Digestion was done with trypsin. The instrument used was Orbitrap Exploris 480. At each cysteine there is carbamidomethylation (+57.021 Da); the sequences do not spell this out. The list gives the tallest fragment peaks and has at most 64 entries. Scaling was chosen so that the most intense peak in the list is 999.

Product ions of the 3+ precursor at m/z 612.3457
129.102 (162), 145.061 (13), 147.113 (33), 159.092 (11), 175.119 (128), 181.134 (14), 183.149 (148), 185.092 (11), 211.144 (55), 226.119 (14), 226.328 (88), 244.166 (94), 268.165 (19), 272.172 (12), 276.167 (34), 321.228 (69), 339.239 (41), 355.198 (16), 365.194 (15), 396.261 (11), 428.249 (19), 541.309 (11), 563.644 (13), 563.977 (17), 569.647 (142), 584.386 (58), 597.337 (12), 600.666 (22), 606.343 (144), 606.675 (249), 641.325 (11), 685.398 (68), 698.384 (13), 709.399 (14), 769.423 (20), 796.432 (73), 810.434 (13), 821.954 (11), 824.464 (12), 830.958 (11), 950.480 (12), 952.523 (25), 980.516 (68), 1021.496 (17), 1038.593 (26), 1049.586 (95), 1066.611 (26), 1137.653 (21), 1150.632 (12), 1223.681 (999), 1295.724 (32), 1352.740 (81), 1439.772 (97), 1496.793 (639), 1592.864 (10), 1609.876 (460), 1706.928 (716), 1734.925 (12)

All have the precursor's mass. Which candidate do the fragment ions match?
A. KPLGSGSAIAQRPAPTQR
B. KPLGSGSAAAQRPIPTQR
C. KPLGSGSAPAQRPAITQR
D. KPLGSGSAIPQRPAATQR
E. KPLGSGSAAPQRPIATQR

Answer: E

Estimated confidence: 99%
Ion assignments: 175.119 is y1 | 685.398 is y6 | 1066.611 is y9 | 1137.653 is y10 | 1295.724 is y12 | 1352.740 is y13 | 1439.772 is y14 | 1496.793 is y15 | 1609.876 is y16 | 1706.928 is y17 | 569.647 is y17+++ | 339.239 is b3 | 396.261 is b4 | 698.384 is b8 | 769.423 is b9 | 1150.632 is b12 | 830.958 is b17++ | 1049.586 is y9-NH3 | 1592.864 is y16-NH3 | 796.432 is y16-H2O++ | 321.228 is b3-H2O | 821.954 is b17-H2O++ | 606.343 is prec-H2O+++ | 606.675 is prec-NH3+++ | 145.061 is internal-GS | 183.149 is internal-PL-CO | 211.144 is internal-PL | 226.119 is internal-PQ | 268.165 is internal-PLG | 355.198 is internal-PLGS
Another precursor seems to contribute: RLPSSPASPSPK, charge 2, m/z 612.35; its peaks: 147.113 is y1 | 244.166 is y2 | 428.249 is y4 | 541.309 is b5 | 709.399 is b7 | 980.516 is b10